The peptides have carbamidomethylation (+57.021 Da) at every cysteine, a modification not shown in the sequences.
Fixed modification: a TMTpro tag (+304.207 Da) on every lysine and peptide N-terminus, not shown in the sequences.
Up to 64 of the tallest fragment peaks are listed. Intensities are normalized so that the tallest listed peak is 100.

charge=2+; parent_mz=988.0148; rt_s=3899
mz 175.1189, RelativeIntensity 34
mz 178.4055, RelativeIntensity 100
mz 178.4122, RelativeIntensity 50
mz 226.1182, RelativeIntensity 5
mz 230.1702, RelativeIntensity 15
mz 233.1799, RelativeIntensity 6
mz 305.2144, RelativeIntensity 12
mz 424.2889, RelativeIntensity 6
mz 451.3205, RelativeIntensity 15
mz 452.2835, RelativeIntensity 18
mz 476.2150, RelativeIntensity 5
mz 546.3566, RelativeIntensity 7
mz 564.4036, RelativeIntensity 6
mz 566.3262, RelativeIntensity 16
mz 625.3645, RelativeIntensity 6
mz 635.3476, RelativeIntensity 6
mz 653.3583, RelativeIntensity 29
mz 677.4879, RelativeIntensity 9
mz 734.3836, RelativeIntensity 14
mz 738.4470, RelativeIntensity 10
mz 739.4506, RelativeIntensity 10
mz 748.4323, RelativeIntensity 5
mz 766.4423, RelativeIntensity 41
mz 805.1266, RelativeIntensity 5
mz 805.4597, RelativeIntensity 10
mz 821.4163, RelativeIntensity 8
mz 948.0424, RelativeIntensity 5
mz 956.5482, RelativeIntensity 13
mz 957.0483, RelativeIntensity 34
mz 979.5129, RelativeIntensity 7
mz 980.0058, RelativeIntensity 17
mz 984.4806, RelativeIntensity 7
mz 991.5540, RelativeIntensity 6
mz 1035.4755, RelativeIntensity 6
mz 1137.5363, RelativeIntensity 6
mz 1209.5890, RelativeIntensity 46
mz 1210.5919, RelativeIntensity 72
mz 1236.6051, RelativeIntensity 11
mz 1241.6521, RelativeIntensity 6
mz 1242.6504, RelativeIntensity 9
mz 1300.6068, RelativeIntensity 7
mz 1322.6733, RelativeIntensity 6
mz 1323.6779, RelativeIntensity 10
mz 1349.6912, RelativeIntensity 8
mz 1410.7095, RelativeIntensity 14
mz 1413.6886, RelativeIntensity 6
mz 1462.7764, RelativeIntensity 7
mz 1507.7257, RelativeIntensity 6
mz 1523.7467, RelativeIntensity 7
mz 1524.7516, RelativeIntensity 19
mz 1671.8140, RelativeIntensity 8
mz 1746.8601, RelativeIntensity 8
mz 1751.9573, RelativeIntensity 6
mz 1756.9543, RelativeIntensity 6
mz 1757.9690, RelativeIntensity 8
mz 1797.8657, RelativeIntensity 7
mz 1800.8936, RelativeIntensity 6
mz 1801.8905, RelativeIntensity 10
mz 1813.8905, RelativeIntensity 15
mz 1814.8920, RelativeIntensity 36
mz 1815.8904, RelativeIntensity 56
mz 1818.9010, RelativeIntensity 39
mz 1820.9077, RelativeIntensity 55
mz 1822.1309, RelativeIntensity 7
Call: FNSLPQYSPVTFDR [99%]
Mods: only the fixed ones; Molecular formula: C85[13C]7H136N20[15N]2O26; Mass error: -1.1 ppm; Intensity explained: 29%; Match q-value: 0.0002; Protein: HMG box transcription factor BBX (BBX, Q8WY36); Residues: 697-710; Taxon: Homo sapiens; Residues whose order the peaks leave open: P5-Q6, P9-D13
Matched peaks:
175.1189	y1
734.3836	y6
821.4163	y7
984.4806	y8
1209.5890	y10
1322.6733	y11
1523.7467	y13
452.2835	b1
566.3262	b2
653.3583	b3
766.4423	b4
991.5540	b6
1241.6521	b8
635.3476	b3-H2O
748.4323	b4-H2O
424.2889	a1
625.3645	a3
738.4470	a4
476.2150	internal-PQYS
305.2144	tag ion
1242.6504	b8 iso1
1323.6779	y11 iso1

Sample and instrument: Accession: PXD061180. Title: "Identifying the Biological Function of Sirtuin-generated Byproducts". Sampled organism(s): Homo sapiens. Sample details: strain: HCT116; material: cell lysate; extract: soluble fraction after 48-58 °C heat gradient; multiplexed treatments: water control, O-acetyl-ADP-ribose, ADP-ribose, nicotinamide, NAD, AMP (1 mM each). Cleavage enzyme: trypsin. Mass spectrometer: Orbitrap Fusion Lumos. Fragmentation method: HCD.